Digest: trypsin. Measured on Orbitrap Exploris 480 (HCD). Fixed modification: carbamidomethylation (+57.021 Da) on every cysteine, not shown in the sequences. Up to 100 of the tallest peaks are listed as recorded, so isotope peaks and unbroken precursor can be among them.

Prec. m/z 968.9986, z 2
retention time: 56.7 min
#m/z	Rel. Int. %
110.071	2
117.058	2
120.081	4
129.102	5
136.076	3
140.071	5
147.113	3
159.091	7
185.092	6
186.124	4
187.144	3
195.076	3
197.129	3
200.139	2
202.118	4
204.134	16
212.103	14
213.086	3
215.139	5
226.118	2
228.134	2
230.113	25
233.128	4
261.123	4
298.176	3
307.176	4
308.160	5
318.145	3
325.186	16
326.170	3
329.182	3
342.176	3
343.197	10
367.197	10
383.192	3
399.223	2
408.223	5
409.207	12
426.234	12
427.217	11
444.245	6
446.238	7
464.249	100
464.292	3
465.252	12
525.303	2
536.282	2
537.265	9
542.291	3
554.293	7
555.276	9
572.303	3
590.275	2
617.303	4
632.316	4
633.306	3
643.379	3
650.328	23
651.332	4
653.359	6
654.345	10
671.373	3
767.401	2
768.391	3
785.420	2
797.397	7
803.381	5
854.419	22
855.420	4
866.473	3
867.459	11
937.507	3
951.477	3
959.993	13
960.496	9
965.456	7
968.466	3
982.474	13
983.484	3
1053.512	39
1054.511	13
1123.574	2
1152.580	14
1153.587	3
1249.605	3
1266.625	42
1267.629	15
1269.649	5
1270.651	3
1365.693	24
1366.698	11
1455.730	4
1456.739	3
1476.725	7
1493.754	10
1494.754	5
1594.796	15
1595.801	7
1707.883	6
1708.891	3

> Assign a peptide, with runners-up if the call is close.
QTLTQVNVAQGFWPYGK, 99%

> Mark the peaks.
120.081 is Imm-F, 129.102 is y(1)-H2O, 136.076 is Imm-Y, 147.113 is y(1), 159.091 is Imm-W, 186.124 is y(2)-H2O, 187.144 is internal TL-CO, 197.129 is internal TL-H2O, 200.139 is internal QV-CO, 202.118 is a(2), 204.134 is y(2), 212.103 is b(2)-H2O, 213.086 is b(2)-NH3, 215.139 is internal TL, 228.134 is internal QV, 230.113 is b(2), 233.128 is internal PY-CO, 261.123 is internal PY, 318.145 is internal PYG, 325.186 is b(3)-H2O, 326.170 is b(3)-NH3, 329.182 is internal TQV, 342.176 is internal QVN, 343.197 is b(3), 367.197 is y(3), 426.234 is b(4)-H2O, 427.217 is b(4)-NH3, 444.245 is b(4), 446.238 is y(4)-H2O, 464.249 is y(4), 465.252 is y(4) M+1, 554.293 is b(5)-H2O, 555.276 is b(5)-NH3, 572.303 is b(5), 633.306 is y(5)-NH3, 643.379 is a(6), 650.328 is y(5), 651.332 is y(5) M+1, 653.359 is b(6)-H2O, 654.345 is b(6)-NH3, 671.373 is b(6), 767.401 is b(7)-H2O, 768.391 is b(7)-NH3, 785.420 is b(7), 797.397 is y(6), 854.419 is y(7), 855.420 is y(7) M+1, 866.473 is b(8)-H2O, 867.459 is b(8)-NH3, 937.507 is b(9)-H2O, 959.993 is precursor-H2O++, 960.496 is precursor-H2O++ M+1, 965.456 is y(8)-NH3, 982.474 is y(8), 983.484 is y(8) M+1, 1053.512 is y(9), 1054.511 is y(9) M+1, 1123.574 is b(11)-NH3, 1152.580 is y(10), 1153.587 is y(10) M+1, 1249.605 is y(11)-NH3, 1266.625 is y(11), 1267.629 is y(11) M+1, 1269.649 is b(12)-H2O, 1270.651 is b(12)-H2O M+1, 1365.693 is y(12), 1366.698 is y(12) M+1, 1455.730 is b(13)-H2O, 1456.739 is b(13)-H2O M+1, 1476.725 is y(13)-NH3, 1493.754 is y(13), 1494.754 is y(13) M+1, 1594.796 is y(14), 1595.801 is y(14) M+1, 1707.883 is y(15), 1708.891 is y(15) M+1

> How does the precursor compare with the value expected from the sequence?
Calculated m/z: 968.9994; error: -0.9 ppm.

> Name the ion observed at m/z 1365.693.
The signal at m/z 1365.693 corresponds to y(12), namely the last 12 residues (VNVAQGFWPYGK), charge 1+.

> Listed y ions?
y1, y2, y3, y4, y5, y6, y7, y8, y9, y10, y11, y12, y13, y14 and y15.

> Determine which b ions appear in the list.
b2, b3, b4, b5, b6 and b7.